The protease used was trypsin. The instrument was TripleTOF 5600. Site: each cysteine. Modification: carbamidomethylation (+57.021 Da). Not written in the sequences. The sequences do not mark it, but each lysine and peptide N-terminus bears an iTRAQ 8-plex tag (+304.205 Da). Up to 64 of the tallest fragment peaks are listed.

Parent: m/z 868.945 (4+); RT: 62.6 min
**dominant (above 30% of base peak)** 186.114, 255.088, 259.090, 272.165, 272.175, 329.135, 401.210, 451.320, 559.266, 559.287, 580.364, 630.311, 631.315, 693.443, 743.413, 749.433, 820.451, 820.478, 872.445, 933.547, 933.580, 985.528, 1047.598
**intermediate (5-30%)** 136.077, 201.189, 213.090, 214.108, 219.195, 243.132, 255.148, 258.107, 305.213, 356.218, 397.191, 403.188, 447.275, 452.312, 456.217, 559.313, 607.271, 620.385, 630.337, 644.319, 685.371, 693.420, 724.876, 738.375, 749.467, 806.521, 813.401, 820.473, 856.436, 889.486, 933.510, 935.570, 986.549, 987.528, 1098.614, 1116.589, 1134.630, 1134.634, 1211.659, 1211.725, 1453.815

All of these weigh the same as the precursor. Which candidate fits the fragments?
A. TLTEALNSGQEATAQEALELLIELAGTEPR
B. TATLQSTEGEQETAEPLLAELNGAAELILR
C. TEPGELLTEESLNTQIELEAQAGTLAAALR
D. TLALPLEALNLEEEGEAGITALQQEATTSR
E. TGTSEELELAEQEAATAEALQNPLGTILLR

Candidate A.

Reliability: near certain
Peak annotations:
* 255.148 = y2-NH3
* 272.175 = y2
* 305.213 = cleaved tag
* 356.218 = int. LEL
* 401.210 = y3
* 559.287 = y5
* 620.385 = b3
* 630.311 = y6
* 743.413 = y7
* 749.433 = b4
* 820.473 = b5
* 872.445 = y8
* 933.547 = b6
* 985.528 = y9
* 1047.598 = b7
* 1098.614 = y10
* 1116.589 = b8-H2O
* 1134.630 = b8
* 1211.725 = y11
* 1453.815 = y13